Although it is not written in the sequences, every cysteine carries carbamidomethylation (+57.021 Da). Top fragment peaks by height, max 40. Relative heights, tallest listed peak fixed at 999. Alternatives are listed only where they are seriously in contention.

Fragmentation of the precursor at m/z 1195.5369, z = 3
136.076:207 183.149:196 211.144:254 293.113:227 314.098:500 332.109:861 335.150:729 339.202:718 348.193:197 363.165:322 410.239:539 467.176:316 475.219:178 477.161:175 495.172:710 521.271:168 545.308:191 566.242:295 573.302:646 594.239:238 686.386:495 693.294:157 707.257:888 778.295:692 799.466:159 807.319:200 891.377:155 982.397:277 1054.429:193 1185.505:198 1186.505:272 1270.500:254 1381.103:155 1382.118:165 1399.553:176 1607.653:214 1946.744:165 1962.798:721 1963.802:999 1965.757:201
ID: N[+0.9840]SEYVTEPIQAYIIPSGDAHQSEYIAPCDCR (probable)
Modifications: deamidation on N1; Chemical formula: C154H230N40O55S2; Monoisotopic mass: 3583.5872 Da; Intensity explained: 80%; Bonds covered: 10 of 30; Protein: Xaa-Pro aminopeptidase 1 (XPNPEP1, Q9NQW7); Protein positions: 19-49; Taxon: Homo sapiens; Measured neutral mass: 3583.589 Da; Order not shown by the fragments: N1-E3, T6-I14, P15-Q21, S22-E23, P27-D29, C30-R31
Peaks accounted for: 1963.802 is y17 iso1 | 707.257 is y5 | 332.109 is b3 | 335.150 is y2 | 1962.798 is y17 | 339.202 is internal PIQ | 495.172 is b4 | 778.295 is y6 | 573.302 is internal PIQAY | 410.239 is internal PIQA | 314.098 is b3-H2O | 686.386 is internal PIQAYI | 363.165 is internal QAY | 467.176 is a4 | 566.242 is a5 | 1270.500 is y10 | 211.144 is internal PI | 594.239 is b5 | 293.113 is internal EY | 136.076 is Imm-Y | 348.193 is internal AYI | 183.149 is internal PI-CO | 1054.429 is y8 | 477.161 is b4-H2O | 891.377 is y7

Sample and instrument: Sample origin: Homo sapiens. Recorded for this sample: clinical group: histologically normal; time: adult; material: testis; extract: basic reversed-phase peptide fractionation; method: basic reversed-phase fractionation, LTQ Orbitrap Elite; fraction: 07. Proteins were digested with trypsin. These are HCD spectra.